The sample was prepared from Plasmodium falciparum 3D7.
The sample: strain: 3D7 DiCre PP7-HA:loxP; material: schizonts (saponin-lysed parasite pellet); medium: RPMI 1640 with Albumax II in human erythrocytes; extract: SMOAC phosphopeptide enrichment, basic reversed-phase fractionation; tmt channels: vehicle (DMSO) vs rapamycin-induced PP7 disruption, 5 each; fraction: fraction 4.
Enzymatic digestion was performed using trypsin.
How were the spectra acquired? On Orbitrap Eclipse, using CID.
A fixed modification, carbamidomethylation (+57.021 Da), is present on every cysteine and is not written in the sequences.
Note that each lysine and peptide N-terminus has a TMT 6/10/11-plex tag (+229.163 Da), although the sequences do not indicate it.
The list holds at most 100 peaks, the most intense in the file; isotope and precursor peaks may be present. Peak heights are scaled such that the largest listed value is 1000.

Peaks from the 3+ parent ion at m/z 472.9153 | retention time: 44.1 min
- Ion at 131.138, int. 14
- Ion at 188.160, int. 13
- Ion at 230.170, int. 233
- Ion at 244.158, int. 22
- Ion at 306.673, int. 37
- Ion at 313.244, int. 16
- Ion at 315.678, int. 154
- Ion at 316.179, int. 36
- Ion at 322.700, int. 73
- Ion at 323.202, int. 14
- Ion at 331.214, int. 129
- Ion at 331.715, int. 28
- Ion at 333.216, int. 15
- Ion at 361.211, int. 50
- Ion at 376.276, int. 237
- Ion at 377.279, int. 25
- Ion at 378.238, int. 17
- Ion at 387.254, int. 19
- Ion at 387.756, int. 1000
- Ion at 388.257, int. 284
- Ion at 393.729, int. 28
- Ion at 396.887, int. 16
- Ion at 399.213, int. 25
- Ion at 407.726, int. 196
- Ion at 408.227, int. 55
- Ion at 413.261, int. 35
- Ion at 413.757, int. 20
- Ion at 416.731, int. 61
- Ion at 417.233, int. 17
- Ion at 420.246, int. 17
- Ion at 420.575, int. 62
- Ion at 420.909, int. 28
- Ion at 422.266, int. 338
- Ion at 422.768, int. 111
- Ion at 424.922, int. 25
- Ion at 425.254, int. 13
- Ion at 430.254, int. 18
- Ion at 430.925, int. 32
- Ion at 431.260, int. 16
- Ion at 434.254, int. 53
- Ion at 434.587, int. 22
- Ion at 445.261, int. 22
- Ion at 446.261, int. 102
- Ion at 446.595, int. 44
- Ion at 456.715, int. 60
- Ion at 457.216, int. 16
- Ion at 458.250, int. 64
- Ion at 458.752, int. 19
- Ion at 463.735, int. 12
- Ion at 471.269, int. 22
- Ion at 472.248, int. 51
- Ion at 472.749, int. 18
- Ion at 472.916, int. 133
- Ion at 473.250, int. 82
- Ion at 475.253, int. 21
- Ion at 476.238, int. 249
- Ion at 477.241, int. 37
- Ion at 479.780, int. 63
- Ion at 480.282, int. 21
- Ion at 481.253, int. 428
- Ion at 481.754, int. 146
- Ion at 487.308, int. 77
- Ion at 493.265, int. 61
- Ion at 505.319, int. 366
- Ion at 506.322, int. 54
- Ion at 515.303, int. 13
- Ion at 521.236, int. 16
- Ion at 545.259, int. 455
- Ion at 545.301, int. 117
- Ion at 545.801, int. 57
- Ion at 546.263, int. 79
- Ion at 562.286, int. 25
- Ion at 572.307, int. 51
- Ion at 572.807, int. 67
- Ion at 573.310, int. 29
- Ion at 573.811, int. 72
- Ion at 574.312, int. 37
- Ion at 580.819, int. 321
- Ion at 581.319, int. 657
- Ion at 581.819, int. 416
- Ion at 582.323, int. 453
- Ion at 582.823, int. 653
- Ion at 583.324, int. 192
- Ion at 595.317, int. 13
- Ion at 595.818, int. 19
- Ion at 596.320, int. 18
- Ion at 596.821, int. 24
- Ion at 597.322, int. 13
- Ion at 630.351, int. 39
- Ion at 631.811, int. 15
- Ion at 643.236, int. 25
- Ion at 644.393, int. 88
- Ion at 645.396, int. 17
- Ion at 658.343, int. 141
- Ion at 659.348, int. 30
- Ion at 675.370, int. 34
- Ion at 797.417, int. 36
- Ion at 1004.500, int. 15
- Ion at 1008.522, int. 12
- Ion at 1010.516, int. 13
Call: MDS[Phospho]IREK
ID confidence: confident
Modified residues: phosphorylation on S3 | Molecular formula: C51[13C]8H104N13[15N]2O20PS | Theoretical neutral mass: 1415.7249 Da | Share of listed intensity explained: 48% | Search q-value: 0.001 | Source protein: Nuclear segregation protein (PF3D7_0617200, C6KT13) | Location: 176-182 | Protein's organism: Plasmodium falciparum | Measured neutral mass: 1415.724 Da
Labelled peaks:
y1 376.276
y2 505.319
y3^2 331.214
y4^2 387.756
b1 361.211
b2 476.238
b3 643.236
b5^2 456.715
b6^2 521.236
y2-H2O 487.308
y2-H2O^2 244.158
y3-NH3 644.393
y3-NH3^2 322.700
y5-H3PO4^2 422.266
y6-H3PO4^2 479.780
b3-H3PO4 545.259
b4-H3PO4 658.343
b5-H3PO4^2 407.726
a1 333.216
precursor^3 472.916
tag ion 230.170
reporter ion 131.138
y3-NH3^2 M+1 323.202
y3^2 M+1 331.715
y1 M+1 377.279
y4^2 M+1 388.257
b5-H3PO4^2 M+1 408.227
y5-H3PO4^2 M+1 422.768
b5^2 M+1 457.216
precursor^3 M+1 473.250
b2 M+1 477.241
y6-H3PO4^2 M+1 480.282
y2 M+1 506.322
b3-H3PO4 M+1 546.263
y3-NH3 M+1 645.396
b4-H3PO4 M+1 659.348